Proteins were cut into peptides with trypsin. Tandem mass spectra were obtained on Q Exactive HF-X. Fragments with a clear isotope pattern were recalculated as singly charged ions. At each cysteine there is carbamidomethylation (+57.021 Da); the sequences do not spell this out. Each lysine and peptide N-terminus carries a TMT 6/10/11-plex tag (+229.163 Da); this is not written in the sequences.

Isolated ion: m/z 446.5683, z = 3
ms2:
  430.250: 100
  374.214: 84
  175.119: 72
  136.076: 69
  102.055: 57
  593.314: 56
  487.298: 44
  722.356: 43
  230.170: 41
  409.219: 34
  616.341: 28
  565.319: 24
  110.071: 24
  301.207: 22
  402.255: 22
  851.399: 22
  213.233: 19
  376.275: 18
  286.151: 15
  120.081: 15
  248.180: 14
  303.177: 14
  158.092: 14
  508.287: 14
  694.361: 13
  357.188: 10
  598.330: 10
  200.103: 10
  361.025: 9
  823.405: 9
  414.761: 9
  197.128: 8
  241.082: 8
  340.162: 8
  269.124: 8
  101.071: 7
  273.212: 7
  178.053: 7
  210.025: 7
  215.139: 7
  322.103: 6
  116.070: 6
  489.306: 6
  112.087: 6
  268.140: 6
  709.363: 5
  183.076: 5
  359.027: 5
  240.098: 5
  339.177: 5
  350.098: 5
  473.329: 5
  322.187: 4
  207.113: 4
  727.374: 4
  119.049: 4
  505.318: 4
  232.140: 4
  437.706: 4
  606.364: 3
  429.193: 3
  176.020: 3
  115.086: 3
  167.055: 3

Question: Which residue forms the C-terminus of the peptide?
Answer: Arginine (R)

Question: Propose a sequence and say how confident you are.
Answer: AQ[+0.9840]YEEIAQR, probability 99%

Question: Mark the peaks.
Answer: y1 175.119; y2 303.177; y3 374.214; y4 487.298; y5 616.341; b1 301.207; b2 430.250; b3 593.314; b4 722.356; b5 851.399; y1-17 158.092; y2-17 286.151; y3-17 357.188; y5-18 598.330; y6-18 727.374; a1 273.212; a2 402.255; a3 565.319; a4 694.361; a5 823.405; internal AQ 200.103; Imm-Q 101.071; Imm-E 102.055; Imm-R-17 112.087; Imm-Y 136.076; whole tag 230.170